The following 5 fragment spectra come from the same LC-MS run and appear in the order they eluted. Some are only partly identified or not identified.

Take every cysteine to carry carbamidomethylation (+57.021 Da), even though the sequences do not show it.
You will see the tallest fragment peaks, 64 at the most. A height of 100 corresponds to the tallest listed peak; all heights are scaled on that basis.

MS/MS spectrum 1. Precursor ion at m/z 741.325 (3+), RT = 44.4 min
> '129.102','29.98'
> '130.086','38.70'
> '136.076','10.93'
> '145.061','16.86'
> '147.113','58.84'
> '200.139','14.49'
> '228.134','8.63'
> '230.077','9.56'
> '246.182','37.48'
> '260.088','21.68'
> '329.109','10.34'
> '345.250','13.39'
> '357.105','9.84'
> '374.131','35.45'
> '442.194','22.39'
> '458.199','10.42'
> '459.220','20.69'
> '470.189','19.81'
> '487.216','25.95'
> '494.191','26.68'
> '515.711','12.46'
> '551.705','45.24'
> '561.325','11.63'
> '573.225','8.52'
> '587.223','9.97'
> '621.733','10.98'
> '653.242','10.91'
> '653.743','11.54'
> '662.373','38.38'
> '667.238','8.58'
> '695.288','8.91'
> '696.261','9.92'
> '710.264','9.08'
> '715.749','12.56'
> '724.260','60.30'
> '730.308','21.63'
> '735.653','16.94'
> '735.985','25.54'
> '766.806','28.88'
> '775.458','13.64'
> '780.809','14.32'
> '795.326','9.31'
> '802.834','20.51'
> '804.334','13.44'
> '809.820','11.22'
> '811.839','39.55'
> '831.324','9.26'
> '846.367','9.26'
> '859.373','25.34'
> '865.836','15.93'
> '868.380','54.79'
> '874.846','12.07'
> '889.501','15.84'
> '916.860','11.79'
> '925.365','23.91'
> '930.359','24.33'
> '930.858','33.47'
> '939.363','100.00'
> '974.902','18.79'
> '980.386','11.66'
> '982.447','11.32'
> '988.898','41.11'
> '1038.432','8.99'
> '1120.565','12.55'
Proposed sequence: SGDNILYADDACNITSEVVK + a calcium ion in place of two protons (+37.947 Da) (site open) 0.90
Assignments:
> '129.102','29.98' = y1-H2O
> '130.086','38.70' = y1-NH3
> '136.076','10.93' = immonium Y
> '145.061','16.86' = b2
> '147.113','58.84' = y1
> '200.139','14.49' = internal-NI-CO
> '228.134','8.63' = internal-NI
> '230.077','9.56' = internal-DN
> '246.182','37.48' = y2
> '260.088','21.68' = b3
> '329.109','10.34' = ?
> '345.250','13.39' = y3
> '357.105','9.84' = b4-NH3
> '374.131','35.45' = b4
> '442.194','22.39' = ?
> '458.199','10.42' = ?
> '459.220','20.69' = a5
> '470.189','19.81' = b5-NH3
> '487.216','25.95' = b5
> '494.191','26.68' = ?
> '515.711','12.46' = ?
> '551.705','45.24' = ?
> '561.325','11.63' = y5
> '573.225','8.52' = ?
> '587.223','9.97' = ?
> '621.733','10.98' = ?
> '653.242','10.91' = ?
> '653.743','11.54' = ?
> '662.373','38.38' = y6
> '667.238','8.58' = ?
> '695.288','8.91' = ?
> '696.261','9.92' = ?
> '710.264','9.08' = ?
> '715.749','12.56' = ?
> '724.260','60.30' = ?
> '730.308','21.63' = y13^2
> '735.653','16.94' = parent-NH3^3
> '735.985','25.54' = parent-NH3^3 iso1
> '766.806','28.88' = ?
> '775.458','13.64' = y7
> '780.809','14.32' = ?
> '795.326','9.31' = ?
> '802.834','20.51' = y14-H2O^2
> '804.334','13.44' = ?
> '809.820','11.22' = ?
> '811.839','39.55' = y14^2
> '831.324','9.26' = ?
> '846.367','9.26' = ?
> '859.373','25.34' = y15-H2O^2
> '865.836','15.93' = ?
> '868.380','54.79' = y15^2
> '874.846','12.07' = ?
> '889.501','15.84' = y8
> '916.860','11.79' = ?
> '925.365','23.91' = ?
> '930.359','24.33' = ?
> '930.858','33.47' = ?
> '939.363','100.00' = ?
> '974.902','18.79' = ?
> '980.386','11.66' = ?
> '982.447','11.32' = ?
> '988.898','41.11' = ?
> '1038.432','8.99' = ?
> '1120.565','12.55' = y10

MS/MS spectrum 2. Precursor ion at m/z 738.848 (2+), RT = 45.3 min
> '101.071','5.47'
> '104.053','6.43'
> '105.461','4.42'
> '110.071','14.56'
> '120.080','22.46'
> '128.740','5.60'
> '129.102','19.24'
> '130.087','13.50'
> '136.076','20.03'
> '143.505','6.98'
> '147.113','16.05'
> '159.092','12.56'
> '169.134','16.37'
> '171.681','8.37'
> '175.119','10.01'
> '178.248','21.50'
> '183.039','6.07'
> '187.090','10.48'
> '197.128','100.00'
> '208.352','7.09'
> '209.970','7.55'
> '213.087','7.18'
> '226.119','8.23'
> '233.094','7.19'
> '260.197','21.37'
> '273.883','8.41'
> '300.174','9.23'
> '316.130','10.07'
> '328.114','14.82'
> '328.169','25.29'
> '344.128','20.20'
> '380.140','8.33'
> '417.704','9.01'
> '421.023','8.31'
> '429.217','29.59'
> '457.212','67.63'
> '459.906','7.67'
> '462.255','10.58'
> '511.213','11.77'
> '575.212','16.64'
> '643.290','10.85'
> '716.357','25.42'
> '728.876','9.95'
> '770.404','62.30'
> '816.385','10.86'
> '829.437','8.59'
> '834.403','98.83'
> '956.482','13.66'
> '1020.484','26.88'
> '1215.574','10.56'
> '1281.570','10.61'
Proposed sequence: [Delta:H(2)C(2)]-LGMEWPQM[Oxidation]SDLK 0.85
Cleavages seen: 7 of 11
Assignments:
> '101.071','5.47' = immonium Q
> '104.053','6.43' = immonium M
> '105.461','4.42' = ?
> '110.071','14.56' = ?
> '120.080','22.46' = ?
> '128.740','5.60' = ?
> '129.102','19.24' = y1-H2O
> '130.087','13.50' = y1-NH3
> '136.076','20.03' = ?
> '143.505','6.98' = ?
> '147.113','16.05' = y1
> '159.092','12.56' = immonium W
> '169.134','16.37' = a2
> '171.681','8.37' = ?
> '175.119','10.01' = ?
> '178.248','21.50' = ?
> '183.039','6.07' = ?
> '187.090','10.48' = ?
> '197.128','100.00' = b2
> '208.352','7.09' = ?
> '209.970','7.55' = ?
> '213.087','7.18' = ?
> '226.119','8.23' = internal-PQ
> '233.094','7.19' = ?
> '260.197','21.37' = y2
> '273.883','8.41' = ?
> '300.174','9.23' = a3
> '316.130','10.07' = internal-EW
> '328.114','14.82' = ?
> '328.169','25.29' = b3
> '344.128','20.20' = ?
> '380.140','8.33' = ?
> '417.704','9.01' = y7^2
> '421.023','8.31' = ?
> '429.217','29.59' = a4
> '457.212','67.63' = b4
> '459.906','7.67' = ?
> '462.255','10.58' = y4
> '511.213','11.77' = ?
> '575.212','16.64' = internal-PQM[Oxidation]SD
> '643.290','10.85' = b5
> '716.357','25.42' = ?
> '728.876','9.95' = ?
> '770.404','62.30' = y7-CH4SO
> '816.385','10.86' = y7-H2O
> '829.437','8.59' = ?
> '834.403','98.83' = y7
> '956.482','13.66' = y8-CH4SO
> '1020.484','26.88' = y8
> '1215.574','10.56' = ?
> '1281.570','10.61' = ?

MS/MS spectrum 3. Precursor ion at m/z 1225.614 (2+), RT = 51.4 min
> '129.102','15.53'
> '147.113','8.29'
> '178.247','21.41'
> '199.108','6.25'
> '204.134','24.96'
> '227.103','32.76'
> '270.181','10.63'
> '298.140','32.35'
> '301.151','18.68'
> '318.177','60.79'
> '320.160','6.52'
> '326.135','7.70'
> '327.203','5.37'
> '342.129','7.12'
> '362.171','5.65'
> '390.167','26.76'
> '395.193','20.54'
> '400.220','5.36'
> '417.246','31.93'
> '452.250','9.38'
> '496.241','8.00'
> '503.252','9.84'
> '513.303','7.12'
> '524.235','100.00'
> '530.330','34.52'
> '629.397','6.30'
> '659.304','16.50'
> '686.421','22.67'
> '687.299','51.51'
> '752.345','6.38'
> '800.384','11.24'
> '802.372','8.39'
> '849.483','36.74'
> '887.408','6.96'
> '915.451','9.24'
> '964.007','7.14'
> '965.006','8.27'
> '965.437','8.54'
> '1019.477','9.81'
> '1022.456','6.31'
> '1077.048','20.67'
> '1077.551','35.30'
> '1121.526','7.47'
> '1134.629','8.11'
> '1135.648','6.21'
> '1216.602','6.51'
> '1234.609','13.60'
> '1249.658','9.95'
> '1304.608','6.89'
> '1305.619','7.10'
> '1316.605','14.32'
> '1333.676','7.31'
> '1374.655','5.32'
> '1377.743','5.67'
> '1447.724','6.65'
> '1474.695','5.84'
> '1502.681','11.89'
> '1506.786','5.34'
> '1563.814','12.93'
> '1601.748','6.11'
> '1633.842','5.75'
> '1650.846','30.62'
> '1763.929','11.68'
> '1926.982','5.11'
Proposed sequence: [Delta:H(2)C(2)]-VGDPEYISGEKDWVYGVLVNGK 0.90
Cleavages seen: 19 of 21
Assignments:
> '129.102','15.53' = y1-H2O
> '147.113','8.29' = y1
> '178.247','21.41' = ?
> '199.108','6.25' = internal-PE-CO
> '204.134','24.96' = y2
> '227.103','32.76' = internal-PE
> '270.181','10.63' = internal-GVL
> '298.140','32.35' = b3
> '301.151','18.68' = y3-NH3
> '318.177','60.79' = y3
> '320.160','6.52' = internal-VYG
> '326.135','7.70' = ?
> '327.203','5.37' = internal-LVN
> '342.129','7.12' = internal-DPE
> '362.171','5.65' = ?
> '390.167','26.76' = internal-PEY
> '395.193','20.54' = b4
> '400.220','5.36' = y4-NH3
> '417.246','31.93' = y4
> '452.250','9.38' = ?
> '496.241','8.00' = a5
> '503.252','9.84' = internal-PEYI
> '513.303','7.12' = y5-NH3
> '524.235','100.00' = b5
> '530.330','34.52' = y5
> '629.397','6.30' = y6
> '659.304','16.50' = a6
> '686.421','22.67' = y7
> '687.299','51.51' = b6
> '752.345','6.38' = ?
> '800.384','11.24' = b7
> '802.372','8.39' = ?
> '849.483','36.74' = y8
> '887.408','6.96' = b8
> '915.451','9.24' = ?
> '964.007','7.14' = y17^2
> '965.006','8.27' = ?
> '965.437','8.54' = ?
> '1019.477','9.81' = ?
> '1022.456','6.31' = ?
> '1077.048','20.67' = y19^2
> '1077.551','35.30' = y19^2 iso1
> '1121.526','7.47' = ?
> '1134.629','8.11' = y10
> '1135.648','6.21' = ?
> '1216.602','6.51' = parent-H2O^2
> '1234.609','13.60' = ?
> '1249.658','9.95' = y11
> '1304.608','6.89' = ?
> '1305.619','7.10' = ?
> '1316.605','14.32' = b12
> '1333.676','7.31' = ?
> '1374.655','5.32' = ?
> '1377.743','5.67' = y12
> '1447.724','6.65' = ?
> '1474.695','5.84' = ?
> '1502.681','11.89' = b13
> '1506.786','5.34' = y13
> '1563.814','12.93' = y14
> '1601.748','6.11' = b14
> '1633.842','5.75' = ?
> '1650.846','30.62' = y15
> '1763.929','11.68' = y16
> '1926.982','5.11' = y17

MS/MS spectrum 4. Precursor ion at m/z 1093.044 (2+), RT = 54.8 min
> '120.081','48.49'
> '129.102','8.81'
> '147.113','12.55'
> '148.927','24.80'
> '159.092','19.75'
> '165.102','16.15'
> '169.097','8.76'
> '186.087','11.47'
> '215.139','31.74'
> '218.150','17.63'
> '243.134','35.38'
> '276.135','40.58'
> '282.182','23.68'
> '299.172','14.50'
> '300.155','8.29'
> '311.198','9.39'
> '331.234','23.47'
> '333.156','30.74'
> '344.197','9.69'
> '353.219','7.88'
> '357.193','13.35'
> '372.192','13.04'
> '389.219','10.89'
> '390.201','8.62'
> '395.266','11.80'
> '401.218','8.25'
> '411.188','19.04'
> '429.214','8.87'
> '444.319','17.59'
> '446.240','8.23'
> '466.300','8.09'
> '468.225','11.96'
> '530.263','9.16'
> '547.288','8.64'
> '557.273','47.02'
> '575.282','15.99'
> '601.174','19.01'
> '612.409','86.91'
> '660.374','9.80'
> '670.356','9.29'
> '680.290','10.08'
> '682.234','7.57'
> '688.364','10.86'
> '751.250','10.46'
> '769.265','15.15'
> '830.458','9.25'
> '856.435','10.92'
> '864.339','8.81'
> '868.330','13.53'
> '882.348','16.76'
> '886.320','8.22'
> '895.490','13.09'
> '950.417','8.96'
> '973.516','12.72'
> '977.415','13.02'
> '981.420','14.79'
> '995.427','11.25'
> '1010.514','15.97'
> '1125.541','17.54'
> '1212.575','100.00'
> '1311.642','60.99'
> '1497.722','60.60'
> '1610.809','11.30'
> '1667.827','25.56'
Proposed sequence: ELFQGLWVSDDN[Ammonia-loss]GEPALLAK 0.70
Assignments:
> '120.081','48.49' = immonium F
> '129.102','8.81' = y1-H2O
> '147.113','12.55' = y1
> '148.927','24.80' = ?
> '159.092','19.75' = immonium W
> '165.102','16.15' = ?
> '169.097','8.76' = internal-PA
> '186.087','11.47' = internal-QG
> '215.139','31.74' = a2
> '218.150','17.63' = y2
> '243.134','35.38' = b2
> '276.135','40.58' = internal-FQ
> '282.182','23.68' = internal-PAL
> '299.172','14.50' = internal-QGL
> '300.155','8.29' = ?
> '311.198','9.39' = ?
> '331.234','23.47' = y3
> '333.156','30.74' = internal-FQG
> '344.197','9.69' = ?
> '353.219','7.88' = ?
> '357.193','13.35' = internal-GLW
> '372.192','13.04' = b3-H2O
> '389.219','10.89' = internal-LFQ
> '390.201','8.62' = b3
> '395.266','11.80' = internal-PALL
> '401.218','8.25' = ?
> '411.188','19.04' = ?
> '429.214','8.87' = ?
> '444.319','17.59' = y4
> '446.240','8.23' = internal-LFQG
> '466.300','8.09' = internal-PALLA
> '468.225','11.96' = ?
> '530.263','9.16' = ?
> '547.288','8.64' = a5
> '557.273','47.02' = b5-H2O
> '575.282','15.99' = b5
> '601.174','19.01' = ?
> '612.409','86.91' = y6
> '660.374','9.80' = a6
> '670.356','9.29' = b6-H2O
> '680.290','10.08' = ?
> '682.234','7.57' = ?
> '688.364','10.86' = b6
> '751.250','10.46' = ?
> '769.265','15.15' = ?
> '830.458','9.25' = ?
> '856.435','10.92' = b7-H2O
> '864.339','8.81' = ?
> '868.330','13.53' = ?
> '882.348','16.76' = ?
> '886.320','8.22' = ?
> '895.490','13.09' = y9
> '950.417','8.96' = ?
> '973.516','12.72' = b8
> '977.415','13.02' = ?
> '981.420','14.79' = ?
> '995.427','11.25' = ?
> '1010.514','15.97' = y10
> '1125.541','17.54' = y11
> '1212.575','100.00' = y12
> '1311.642','60.99' = y13
> '1497.722','60.60' = y14
> '1610.809','11.30' = y15
> '1667.827','25.56' = y16

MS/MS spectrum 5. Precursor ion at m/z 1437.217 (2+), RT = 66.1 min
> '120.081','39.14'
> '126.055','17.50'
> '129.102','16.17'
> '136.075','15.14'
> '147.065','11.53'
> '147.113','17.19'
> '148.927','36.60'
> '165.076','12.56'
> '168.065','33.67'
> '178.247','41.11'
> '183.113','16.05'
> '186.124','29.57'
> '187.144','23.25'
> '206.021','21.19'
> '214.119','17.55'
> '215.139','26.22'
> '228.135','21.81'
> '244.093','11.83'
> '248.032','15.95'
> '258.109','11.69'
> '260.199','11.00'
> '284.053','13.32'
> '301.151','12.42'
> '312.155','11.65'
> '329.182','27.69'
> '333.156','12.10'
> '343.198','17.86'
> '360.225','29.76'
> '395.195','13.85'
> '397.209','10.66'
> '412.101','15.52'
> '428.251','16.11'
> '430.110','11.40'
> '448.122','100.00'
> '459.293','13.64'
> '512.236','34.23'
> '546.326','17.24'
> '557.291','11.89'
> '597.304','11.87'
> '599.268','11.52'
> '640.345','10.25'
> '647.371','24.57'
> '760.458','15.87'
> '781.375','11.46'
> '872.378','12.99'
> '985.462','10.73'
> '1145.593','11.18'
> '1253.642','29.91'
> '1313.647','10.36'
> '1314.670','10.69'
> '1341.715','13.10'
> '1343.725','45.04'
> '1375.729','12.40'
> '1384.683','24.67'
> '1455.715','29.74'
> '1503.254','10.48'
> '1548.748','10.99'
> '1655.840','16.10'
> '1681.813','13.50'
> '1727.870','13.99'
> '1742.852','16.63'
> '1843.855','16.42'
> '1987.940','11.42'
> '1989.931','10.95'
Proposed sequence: TLNVEGFQELSSLAAM[Dioxidation]FNELTSVNVK 0.85
Cleavages seen: 15 of 25
Assignments:
> '120.081','39.14' = immonium F
> '126.055','17.50' = ?
> '129.102','16.17' = y1-H2O
> '136.075','15.14' = ?
> '147.065','11.53' = ?
> '147.113','17.19' = y1
> '148.927','36.60' = ?
> '165.076','12.56' = ?
> '168.065','33.67' = ?
> '178.247','41.11' = ?
> '183.113','16.05' = ?
> '186.124','29.57' = ?
> '187.144','23.25' = a2
> '206.021','21.19' = ?
> '214.119','17.55' = ?
> '215.139','26.22' = b2
> '228.135','21.81' = ?
> '244.093','11.83' = ?
> '248.032','15.95' = ?
> '258.109','11.69' = ?
> '260.199','11.00' = ?
> '284.053','13.32' = ?
> '301.151','12.42' = internal-SVN
> '312.155','11.65' = b3-NH3
> '329.182','27.69' = b3
> '333.156','12.10' = internal-GFQ
> '343.198','17.86' = y3-NH3
> '360.225','29.76' = y3
> '395.195','13.85' = ?
> '397.209','10.66' = ?
> '412.101','15.52' = ?
> '428.251','16.11' = b4
> '430.110','11.40' = ?
> '448.122','100.00' = ?
> '459.293','13.64' = y4
> '512.236','34.23' = ?
> '546.326','17.24' = y5
> '557.291','11.89' = b5
> '597.304','11.87' = ?
> '599.268','11.52' = ?
> '640.345','10.25' = ?
> '647.371','24.57' = y6
> '760.458','15.87' = y7
> '781.375','11.46' = ?
> '872.378','12.99' = ?
> '985.462','10.73' = ?
> '1145.593','11.18' = ?
> '1253.642','29.91' = ?
> '1313.647','10.36' = y11
> '1314.670','10.69' = ?
> '1341.715','13.10' = ?
> '1343.725','45.04' = ?
> '1375.729','12.40' = ?
> '1384.683','24.67' = y12
> '1455.715','29.74' = y13
> '1503.254','10.48' = ?
> '1548.748','10.99' = ?
> '1655.840','16.10' = y15
> '1681.813','13.50' = ?
> '1727.870','13.99' = ?
> '1742.852','16.63' = y16
> '1843.855','16.42' = ?
> '1987.940','11.42' = ?
> '1989.931','10.95' = ?

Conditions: Sampled organism(s): Prevotella intermedia ATCC 25611 = DSM 20706. Prevotella intermedia was fractionated into membrane, soluble, detergent-extracted inner membrane and outer membrane vesicle samples to characterise its O-glycoproteome. Some membrane and vesicle samples were partially deglycosylated with trifluoromethanesulfonic acid. Proteins were separated by SDS-PAGE into 12 gel segments, digested and analysed by LC-MS/MS. The sample: strain: ATCC 25611. The digesting enzyme was trypsin. The peptides were measured on Orbitrap Fusion Lumos.